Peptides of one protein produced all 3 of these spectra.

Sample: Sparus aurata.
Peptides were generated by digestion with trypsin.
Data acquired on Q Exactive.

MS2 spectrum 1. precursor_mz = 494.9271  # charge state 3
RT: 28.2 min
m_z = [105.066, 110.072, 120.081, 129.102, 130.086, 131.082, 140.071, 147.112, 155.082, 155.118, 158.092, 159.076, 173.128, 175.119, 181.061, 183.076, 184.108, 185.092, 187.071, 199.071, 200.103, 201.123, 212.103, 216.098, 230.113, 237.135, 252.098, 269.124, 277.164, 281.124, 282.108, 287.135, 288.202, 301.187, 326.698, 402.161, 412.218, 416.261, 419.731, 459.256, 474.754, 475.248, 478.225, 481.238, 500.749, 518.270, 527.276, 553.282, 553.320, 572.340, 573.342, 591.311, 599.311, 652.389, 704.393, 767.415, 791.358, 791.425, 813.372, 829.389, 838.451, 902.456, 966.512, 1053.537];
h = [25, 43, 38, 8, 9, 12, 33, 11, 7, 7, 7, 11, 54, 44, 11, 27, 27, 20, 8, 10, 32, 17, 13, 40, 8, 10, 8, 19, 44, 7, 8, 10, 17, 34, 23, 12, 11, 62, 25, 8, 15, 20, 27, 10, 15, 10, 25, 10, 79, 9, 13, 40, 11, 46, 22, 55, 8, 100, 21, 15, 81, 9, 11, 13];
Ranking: {"QTSLSQADVHQIR": "secure"}
Fragment assignments:
175.12	y1
288.20	y2
416.26	y3
553.32	y4
277.16	y4++
652.39	y5
326.70	y5++
767.42	y6
838.45	y7
419.73	y7++
966.51	y8
1053.54	y9
527.28	y9++
230.11	b2
158.09	y1-NH3
474.75	y8-H2O++
475.25	y8-NH3++
518.27	y9-H2O++
212.10	b2-H2O
412.22	b4-H2O
813.37	b8-H2O
159.08	internal AD-CO
173.13	internal SL-CO
187.07	internal AD
200.10	internal QA
201.12	internal SL
216.10	internal SQ
237.14	internal VH
269.12	internal SQA-H2O
287.14	internal SQA
402.16	internal SQAD
110.07	imm(H)

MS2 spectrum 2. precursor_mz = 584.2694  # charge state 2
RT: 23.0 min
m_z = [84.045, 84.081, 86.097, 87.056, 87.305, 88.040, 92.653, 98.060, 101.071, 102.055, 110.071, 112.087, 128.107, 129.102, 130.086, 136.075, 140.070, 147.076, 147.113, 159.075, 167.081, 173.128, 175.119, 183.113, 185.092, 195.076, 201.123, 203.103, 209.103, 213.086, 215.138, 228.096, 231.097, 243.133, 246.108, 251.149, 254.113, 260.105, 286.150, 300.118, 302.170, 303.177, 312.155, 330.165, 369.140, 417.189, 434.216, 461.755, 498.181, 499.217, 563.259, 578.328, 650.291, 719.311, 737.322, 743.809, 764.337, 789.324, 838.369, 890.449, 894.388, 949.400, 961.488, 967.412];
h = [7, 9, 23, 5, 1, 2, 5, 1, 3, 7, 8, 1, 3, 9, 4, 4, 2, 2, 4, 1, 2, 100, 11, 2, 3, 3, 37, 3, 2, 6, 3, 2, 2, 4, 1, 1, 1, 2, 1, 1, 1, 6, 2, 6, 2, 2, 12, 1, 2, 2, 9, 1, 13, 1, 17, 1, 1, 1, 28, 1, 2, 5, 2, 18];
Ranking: {"SLETSSEMQR": "secure"}
Fragment assignments:
175.12	y1
303.18	y2
434.22	y3
563.26	y4
650.29	y5
737.32	y6
838.37	y7
967.41	y8
201.12	b2
330.17	b3
286.15	y2-NH3
417.19	y3-NH3
719.31	y6-H2O
949.40	y8-H2O
183.11	b2-H2O
312.16	b3-H2O
173.13	a2
302.17	a3
203.10	internal ET-CO
213.09	internal ET-H2O
215.14	internal LE-CO
231.10	internal ET
243.13	internal LE
260.11	internal MQ
84.05	imm(E-H2O)
86.10	imm(L/I)
101.07	imm(Q)
102.06	imm(E)
112.09	imm(R-NH3)

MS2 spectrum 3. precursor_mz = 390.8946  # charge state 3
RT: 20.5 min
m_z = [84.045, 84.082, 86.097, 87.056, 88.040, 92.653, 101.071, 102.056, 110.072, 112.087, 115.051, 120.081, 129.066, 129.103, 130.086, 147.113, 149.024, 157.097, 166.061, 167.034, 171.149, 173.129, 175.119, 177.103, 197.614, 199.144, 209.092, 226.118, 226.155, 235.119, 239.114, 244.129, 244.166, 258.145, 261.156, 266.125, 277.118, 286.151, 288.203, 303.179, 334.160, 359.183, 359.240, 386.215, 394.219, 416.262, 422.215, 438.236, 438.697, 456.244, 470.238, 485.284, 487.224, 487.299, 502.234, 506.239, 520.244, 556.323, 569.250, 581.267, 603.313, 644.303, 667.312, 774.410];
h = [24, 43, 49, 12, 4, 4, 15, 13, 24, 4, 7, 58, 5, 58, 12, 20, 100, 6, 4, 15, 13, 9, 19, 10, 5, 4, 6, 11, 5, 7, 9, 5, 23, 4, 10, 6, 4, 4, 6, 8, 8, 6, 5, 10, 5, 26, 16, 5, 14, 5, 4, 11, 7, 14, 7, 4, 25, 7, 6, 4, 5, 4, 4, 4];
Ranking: {"RQTVAQAIQR": "secure"}
Fragment assignments:
175.12	y1
303.18	y2
416.26	y3
487.30	y4
386.22	b3
485.28	b4
556.32	b5
286.15	y2-NH3
84.05	imm(Q-NH3)
86.10	imm(L/I)
101.07	imm(Q)
112.09	imm(R-NH3)

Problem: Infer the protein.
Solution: Envoplakin-like (LOC115575925, A0A671TZM8).